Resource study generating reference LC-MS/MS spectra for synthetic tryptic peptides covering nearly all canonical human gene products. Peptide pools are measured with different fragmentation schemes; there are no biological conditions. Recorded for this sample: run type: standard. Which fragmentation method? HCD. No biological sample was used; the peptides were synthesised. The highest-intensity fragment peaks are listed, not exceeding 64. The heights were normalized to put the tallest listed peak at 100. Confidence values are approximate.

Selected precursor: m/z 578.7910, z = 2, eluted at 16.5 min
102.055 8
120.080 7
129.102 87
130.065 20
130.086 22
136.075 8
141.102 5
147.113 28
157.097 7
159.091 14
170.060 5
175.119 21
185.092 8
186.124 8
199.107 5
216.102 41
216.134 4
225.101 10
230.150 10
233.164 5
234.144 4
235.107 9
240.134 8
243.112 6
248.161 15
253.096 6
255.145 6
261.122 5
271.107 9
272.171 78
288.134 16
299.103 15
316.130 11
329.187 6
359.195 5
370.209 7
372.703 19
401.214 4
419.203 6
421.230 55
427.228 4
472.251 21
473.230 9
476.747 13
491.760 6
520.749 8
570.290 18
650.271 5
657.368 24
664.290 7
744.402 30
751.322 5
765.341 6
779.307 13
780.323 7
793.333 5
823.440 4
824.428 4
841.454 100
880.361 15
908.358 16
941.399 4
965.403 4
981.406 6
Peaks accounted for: 102.06 = E immonium; 157.10 = internal PS-28; 159.09 = W immonium; 175.12 = y(1); 185.09 = internal PS; 186.12 = internal GK; 255.15 = y(2)-17; 272.17 = y(2); 288.13 = a(2); 316.13 = b(2); 329.19 = y(6)(2+); 370.21 = internal PSGK; 372.70 = y(7)(2+); 401.21 = y(3); 421.23 = y(8)(2+); 472.25 = y(4); 476.75 = y(9)-18(2+); 570.29 = internal PSGKAE; 657.37 = y(6); 744.40 = y(7); 823.44 = y(8)-18; 824.43 = y(8)-17; 841.45 = y(8)
Best candidate: WEPSGKAEPR (prob. 99%)
PTMs: none
Chemical formula: C51H77N15O16
Calculated monoisotopic mass: 1155.5673 Da
Precursor error: +0.2 ppm
Cleavages seen: 7 of 9
Neutral mass: 1155.567 Da